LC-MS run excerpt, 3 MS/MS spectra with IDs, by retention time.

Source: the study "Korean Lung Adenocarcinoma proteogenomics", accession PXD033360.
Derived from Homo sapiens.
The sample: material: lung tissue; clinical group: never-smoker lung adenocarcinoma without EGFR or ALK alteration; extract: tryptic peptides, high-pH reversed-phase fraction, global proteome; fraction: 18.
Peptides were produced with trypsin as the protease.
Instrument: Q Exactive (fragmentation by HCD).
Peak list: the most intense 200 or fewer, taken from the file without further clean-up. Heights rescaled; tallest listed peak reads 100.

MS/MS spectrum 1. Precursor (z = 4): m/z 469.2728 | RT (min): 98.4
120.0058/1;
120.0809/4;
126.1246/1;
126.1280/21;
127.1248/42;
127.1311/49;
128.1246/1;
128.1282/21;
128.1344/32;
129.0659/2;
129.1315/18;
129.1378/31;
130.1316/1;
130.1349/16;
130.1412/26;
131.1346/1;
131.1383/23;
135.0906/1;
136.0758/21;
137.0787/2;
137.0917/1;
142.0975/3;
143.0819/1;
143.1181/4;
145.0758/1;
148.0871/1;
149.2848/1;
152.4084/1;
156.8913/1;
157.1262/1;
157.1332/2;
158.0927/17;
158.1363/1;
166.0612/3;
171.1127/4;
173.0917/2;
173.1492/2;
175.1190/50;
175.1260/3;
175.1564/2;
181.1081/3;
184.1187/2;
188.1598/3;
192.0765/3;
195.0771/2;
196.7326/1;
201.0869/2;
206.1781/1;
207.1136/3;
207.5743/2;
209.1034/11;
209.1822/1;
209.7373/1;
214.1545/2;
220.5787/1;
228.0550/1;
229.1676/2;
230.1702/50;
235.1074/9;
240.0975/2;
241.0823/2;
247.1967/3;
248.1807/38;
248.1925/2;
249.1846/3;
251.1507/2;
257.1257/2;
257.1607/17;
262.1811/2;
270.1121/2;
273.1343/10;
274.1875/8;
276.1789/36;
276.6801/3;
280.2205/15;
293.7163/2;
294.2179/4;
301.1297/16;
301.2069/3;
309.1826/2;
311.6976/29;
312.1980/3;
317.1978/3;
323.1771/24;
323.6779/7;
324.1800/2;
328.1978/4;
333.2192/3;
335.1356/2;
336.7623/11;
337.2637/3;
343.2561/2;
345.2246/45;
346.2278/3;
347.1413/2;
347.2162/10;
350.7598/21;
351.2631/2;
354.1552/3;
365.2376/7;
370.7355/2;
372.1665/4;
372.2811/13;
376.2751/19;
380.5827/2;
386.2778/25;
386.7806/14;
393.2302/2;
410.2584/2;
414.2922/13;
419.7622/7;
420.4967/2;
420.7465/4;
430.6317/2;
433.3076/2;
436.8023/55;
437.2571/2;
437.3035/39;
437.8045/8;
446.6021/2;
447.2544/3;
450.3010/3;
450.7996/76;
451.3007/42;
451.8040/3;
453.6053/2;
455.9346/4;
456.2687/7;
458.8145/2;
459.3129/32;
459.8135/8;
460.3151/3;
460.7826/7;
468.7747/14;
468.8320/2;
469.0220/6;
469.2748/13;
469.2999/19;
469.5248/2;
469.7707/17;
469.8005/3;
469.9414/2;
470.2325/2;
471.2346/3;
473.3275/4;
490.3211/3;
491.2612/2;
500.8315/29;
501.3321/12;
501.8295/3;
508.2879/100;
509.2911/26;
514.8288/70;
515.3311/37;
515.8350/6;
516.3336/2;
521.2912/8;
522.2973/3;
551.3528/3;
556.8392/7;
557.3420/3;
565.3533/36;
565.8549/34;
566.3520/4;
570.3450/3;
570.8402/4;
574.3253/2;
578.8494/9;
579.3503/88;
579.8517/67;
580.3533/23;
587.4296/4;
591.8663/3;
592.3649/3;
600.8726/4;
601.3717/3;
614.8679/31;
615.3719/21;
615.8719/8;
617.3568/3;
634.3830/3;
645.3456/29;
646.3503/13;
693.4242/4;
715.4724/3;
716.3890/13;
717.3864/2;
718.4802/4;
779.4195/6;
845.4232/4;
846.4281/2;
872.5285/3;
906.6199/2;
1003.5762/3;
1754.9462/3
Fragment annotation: 175.1190 y1 +R, 274.1875 y2 +V, 345.2246 y3 +A, 508.2879 y4 +Y, 645.3456 y5 +H, 323.1771 y5²⁺, 716.3890 y6 +A, 845.4232 y7 +E, 587.4296 b1 +[TMT6plex]-K[TMT6plex], 294.2179 b1²⁺, 350.7598 b2²⁺ +L, 386.2778 b3²⁺ +A, 450.7996 b4²⁺ +E, 514.8288 b5²⁺ +Q, 579.3503 b6²⁺ +E, 614.8679 b7²⁺ +A, 455.9346 b8³⁺ +H, 158.0927 y1-NH3, 257.1607 y2-NH3, 328.1978 y3-NH3, 491.2612 y4-NH3, 570.3450 b6-H2O²⁺, 570.8402 b6-NH3²⁺, 469.0220 precursor⁴⁺, 143.1181 int(AV-CO), 171.1127 int(AV), 173.0917 int(AE-CO), 181.1081 int(AH-CO), 201.0869 int(AE), 207.1136 int(YA-CO), 209.1034 int(AH), 235.1074 int(YA), 273.1343 int(HY-CO), 301.1297 int(HY), 372.1665 int(AHY), 471.2346 int(HYAV), 136.0758 Imm-Y, 230.1702 whole tag, 126.1246 tag reporter, 126.1280 tag reporter, 127.1248 tag reporter, 127.1311 tag reporter, 128.1246 tag reporter, 128.1282 tag reporter, 128.1344 tag reporter, 129.1315 tag reporter, 129.1378 tag reporter, 130.1316 tag reporter, 130.1349 tag reporter, 130.1412 tag reporter, 131.1346 tag reporter, 131.1383 tag reporter, 137.0787 Imm-Y+i, 323.6779 y5²⁺+i, 324.1800 y5²⁺+2i, 346.2278 y3+i, 351.2631 b2²⁺+i, 386.7806 b3²⁺+i, 451.3007 b4²⁺+i, 451.8040 b4²⁺+2i, 456.2687 b8³⁺+i, 469.2748 precursor⁴⁺+i, 469.5248 precursor⁴⁺+2i, 509.2911 y4+i, 515.3311 b5²⁺+i, 515.8350 b5²⁺+2i, 516.3336 b5²⁺+3i, 579.8517 b6²⁺+i, 580.3533 b6²⁺+2i, 615.3719 b7²⁺+i, 615.8719 b7²⁺+2i, 646.3503 y5+i, 717.3864 y6+i, 846.4281 y7+i
Proposed peptide: [TMT6plex]-K[TMT6plex]LAEQEAHYAVR isolated at M+1
Estimated confidence: confident

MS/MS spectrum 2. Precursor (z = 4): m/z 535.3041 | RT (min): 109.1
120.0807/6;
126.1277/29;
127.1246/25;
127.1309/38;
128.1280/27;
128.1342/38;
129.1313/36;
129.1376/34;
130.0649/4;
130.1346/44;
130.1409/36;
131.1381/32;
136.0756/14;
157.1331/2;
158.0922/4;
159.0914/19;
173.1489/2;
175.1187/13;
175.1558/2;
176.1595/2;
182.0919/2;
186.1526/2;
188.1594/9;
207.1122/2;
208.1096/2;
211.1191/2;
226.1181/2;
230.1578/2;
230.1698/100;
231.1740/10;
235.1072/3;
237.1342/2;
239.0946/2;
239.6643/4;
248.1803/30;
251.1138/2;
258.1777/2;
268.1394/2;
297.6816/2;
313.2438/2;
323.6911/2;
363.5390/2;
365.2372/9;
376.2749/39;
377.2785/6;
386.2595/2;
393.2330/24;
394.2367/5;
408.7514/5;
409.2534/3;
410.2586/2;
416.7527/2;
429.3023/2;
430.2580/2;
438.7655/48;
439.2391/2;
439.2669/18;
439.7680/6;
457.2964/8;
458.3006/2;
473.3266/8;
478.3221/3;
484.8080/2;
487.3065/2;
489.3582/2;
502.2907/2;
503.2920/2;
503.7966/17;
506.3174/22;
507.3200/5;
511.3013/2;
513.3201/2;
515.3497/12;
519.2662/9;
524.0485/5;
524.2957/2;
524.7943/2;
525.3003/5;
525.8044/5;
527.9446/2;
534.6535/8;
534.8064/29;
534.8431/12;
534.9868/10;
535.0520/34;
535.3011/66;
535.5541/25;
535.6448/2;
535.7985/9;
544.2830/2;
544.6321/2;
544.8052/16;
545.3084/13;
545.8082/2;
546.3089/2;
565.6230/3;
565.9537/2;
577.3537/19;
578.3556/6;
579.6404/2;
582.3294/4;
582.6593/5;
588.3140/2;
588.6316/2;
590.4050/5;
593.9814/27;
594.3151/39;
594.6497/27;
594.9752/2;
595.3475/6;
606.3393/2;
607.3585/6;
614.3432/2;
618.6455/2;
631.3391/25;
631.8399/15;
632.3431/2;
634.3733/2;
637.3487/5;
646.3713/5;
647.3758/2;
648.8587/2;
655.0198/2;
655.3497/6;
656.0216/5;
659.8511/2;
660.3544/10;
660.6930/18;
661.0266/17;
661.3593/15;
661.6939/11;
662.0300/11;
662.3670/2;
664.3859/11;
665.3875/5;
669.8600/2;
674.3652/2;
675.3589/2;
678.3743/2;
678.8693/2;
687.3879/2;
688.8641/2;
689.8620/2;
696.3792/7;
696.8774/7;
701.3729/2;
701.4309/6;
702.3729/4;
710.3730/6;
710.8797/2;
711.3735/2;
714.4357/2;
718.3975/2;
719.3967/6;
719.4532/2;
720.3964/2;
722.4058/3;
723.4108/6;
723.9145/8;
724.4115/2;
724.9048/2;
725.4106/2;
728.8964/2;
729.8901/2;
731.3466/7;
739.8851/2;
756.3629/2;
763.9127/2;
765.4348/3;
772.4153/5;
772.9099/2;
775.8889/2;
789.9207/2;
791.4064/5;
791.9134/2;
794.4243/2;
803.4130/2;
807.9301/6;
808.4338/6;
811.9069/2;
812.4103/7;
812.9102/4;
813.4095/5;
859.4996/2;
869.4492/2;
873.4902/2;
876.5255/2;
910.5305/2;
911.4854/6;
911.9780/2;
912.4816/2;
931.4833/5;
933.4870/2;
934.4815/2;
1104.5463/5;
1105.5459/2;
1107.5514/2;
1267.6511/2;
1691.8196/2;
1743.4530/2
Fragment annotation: 376.2749 y1 +K[TMT6plex], 876.5255 y5, 438.7655 y5²⁺, 544.8052 y7²⁺ +PD, 363.5390 y7³⁺, 544.6321 y12³⁺, 582.3294 y13³⁺ +I, 393.2330 b1 +[TMT6plex]-Y, 506.3174 b2 +I, 577.3537 b3 +A, 664.3859 b4 +S, 765.4348 b5 +T, 525.3003 b7²⁺ +QR, 631.3391 b9²⁺ +PD, 659.8511 b10²⁺ +G, 710.3730 b11²⁺ +T, 803.4130 b12²⁺ +W, 515.3497 y2-NH3, 258.1777 y2-NH3²⁺, 701.4309 y3-NH3, 859.4996 y5-NH3, 614.3432 y8-NH3²⁺, 678.3743 y9-NH3²⁺, 728.8964 y10-NH3²⁺, 772.4153 y11-NH3²⁺, 807.9301 y12-NH3²⁺, 646.3713 b4-H2O, 701.3729 b11-H2O²⁺, 365.2372 a1, 478.3221 a2, 535.0520 precursor⁴⁺, 136.0756 Imm-Y, 159.0914 Imm-W, 230.1698 whole tag, 126.1277 tag reporter, 127.1246 tag reporter, 127.1309 tag reporter, 128.1280 tag reporter, 128.1342 tag reporter, 129.1313 tag reporter, 129.1376 tag reporter, 130.1346 tag reporter, 130.1409 tag reporter, 131.1381 tag reporter, 231.1740 whole tag+i, 377.2785 y1+i, 394.2367 b1+i, 439.2669 y5²⁺+i, 439.7680 y5²⁺+2i, 507.3200 b2+i, 525.8044 b7²⁺+i, 535.3011 precursor⁴⁺+i, 535.5541 precursor⁴⁺+2i, 545.3084 y7²⁺+i, 545.8082 y7²⁺+2i, 546.3089 y7²⁺+3i, 578.3556 b3+i, 582.6593 y13³⁺+i, 631.8399 b9²⁺+i, 632.3431 b9²⁺+2i, 647.3758 b4-H2O+i, 660.3544 b10²⁺+i, 665.3875 b4+i, 710.8797 b11²⁺+i, 772.9099 y11-NH3²⁺+i, 808.4338 y12-NH3²⁺+i
Proposed peptide: [TMT6plex]-YIASTQRPDGTWRK[TMT6plex] isolated at M+1
Estimated confidence: confident

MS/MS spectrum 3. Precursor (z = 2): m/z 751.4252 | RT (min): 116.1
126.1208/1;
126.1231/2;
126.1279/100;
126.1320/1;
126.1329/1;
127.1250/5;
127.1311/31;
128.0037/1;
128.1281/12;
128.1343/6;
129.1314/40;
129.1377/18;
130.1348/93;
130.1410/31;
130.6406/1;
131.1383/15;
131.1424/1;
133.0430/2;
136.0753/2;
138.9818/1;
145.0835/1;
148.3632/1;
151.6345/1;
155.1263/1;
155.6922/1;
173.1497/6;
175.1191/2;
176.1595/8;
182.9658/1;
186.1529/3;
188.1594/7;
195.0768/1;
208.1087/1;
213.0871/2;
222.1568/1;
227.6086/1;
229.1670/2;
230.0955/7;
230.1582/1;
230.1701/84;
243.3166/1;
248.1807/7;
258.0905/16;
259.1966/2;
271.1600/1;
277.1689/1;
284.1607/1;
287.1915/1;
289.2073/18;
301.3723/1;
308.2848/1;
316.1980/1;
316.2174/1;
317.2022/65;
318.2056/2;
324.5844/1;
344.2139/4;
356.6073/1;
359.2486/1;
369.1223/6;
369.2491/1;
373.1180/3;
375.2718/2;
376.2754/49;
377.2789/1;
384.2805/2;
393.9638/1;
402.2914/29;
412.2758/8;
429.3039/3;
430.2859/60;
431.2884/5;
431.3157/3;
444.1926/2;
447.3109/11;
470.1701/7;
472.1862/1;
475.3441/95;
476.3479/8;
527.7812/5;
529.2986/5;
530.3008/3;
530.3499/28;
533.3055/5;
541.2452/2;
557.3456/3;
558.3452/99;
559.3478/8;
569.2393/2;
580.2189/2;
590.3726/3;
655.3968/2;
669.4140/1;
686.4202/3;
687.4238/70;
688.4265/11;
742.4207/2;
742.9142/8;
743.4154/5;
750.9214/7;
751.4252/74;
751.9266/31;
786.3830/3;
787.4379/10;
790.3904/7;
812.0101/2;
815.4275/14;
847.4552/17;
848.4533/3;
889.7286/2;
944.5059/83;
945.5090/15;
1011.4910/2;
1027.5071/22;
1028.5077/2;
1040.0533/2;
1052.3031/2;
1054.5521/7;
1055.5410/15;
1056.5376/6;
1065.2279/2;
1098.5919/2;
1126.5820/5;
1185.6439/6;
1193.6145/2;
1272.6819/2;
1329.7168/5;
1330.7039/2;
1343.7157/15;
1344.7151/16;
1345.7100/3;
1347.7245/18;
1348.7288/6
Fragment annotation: 376.2754 y1 +K[TMT6plex], 475.3441 y2 +V, 590.3726 y3 +D, 687.4238 y4 +P, 344.2139 y4²⁺, 847.4552 y5 +C[Carbamidomethyl], 944.5059 y6 +P, 1185.6439 y8 +IQ, 317.2022 b1 +[TMT6plex]-S, 430.2859 b2 +I, 558.3452 b3 +Q, 655.3968 b4 +P, 815.4275 b5 +C[Carbamidomethyl], 1027.5071 b7 +PD, 1126.5820 b8 +V, 359.2486 y1-NH3, 669.4140 y4-H2O, 1054.5521 y7-H2O, 1055.5410 y7-NH3, 527.7812 y7-H2O²⁺, 412.2758 b2-H2O, 289.2073 a1, 402.2914 a2, 530.3499 a3, 787.4379 a5, 742.4207 precursor-H2O²⁺, 742.9142 precursor-NH3²⁺, 751.4252 precursor²⁺, 213.0871 int(PD), 230.0955 int(PC[Carbamidomethyl]-CO), 258.0905 int(PC[Carbamidomethyl]), 373.1180 int(C[Carbamidomethyl]PD), 470.1701 int(PC[Carbamidomethyl]PD), 472.1862 int(C[Carbamidomethyl]PDV), 569.2393 int(PC[Carbamidomethyl]PDV), 133.0430 Imm-C(cam), 230.1701 whole tag, 126.1208 tag reporter, 126.1231 tag reporter, 126.1279 tag reporter, 126.1320 tag reporter, 126.1329 tag reporter, 127.1250 tag reporter, 127.1311 tag reporter, 128.1281 tag reporter, 128.1343 tag reporter, 129.1314 tag reporter, 129.1377 tag reporter, 130.1348 tag reporter, 130.1410 tag reporter, 131.1383 tag reporter, 131.1424 tag reporter, 318.2056 b1+i, 377.2789 y1+i, 431.2884 b2+i, 476.3479 y2+i, 559.3478 b3+i, 688.4265 y4+i, 743.4154 precursor-NH3²⁺+i, 751.9266 precursor²⁺+i, 848.4533 y5+i, 945.5090 y6+i, 1028.5077 b7+i, 1056.5376 y7-NH3+i
Proposed peptide: [TMT6plex]-SIQPC[Carbamidomethyl]PDVK[TMT6plex]
Estimated confidence: confident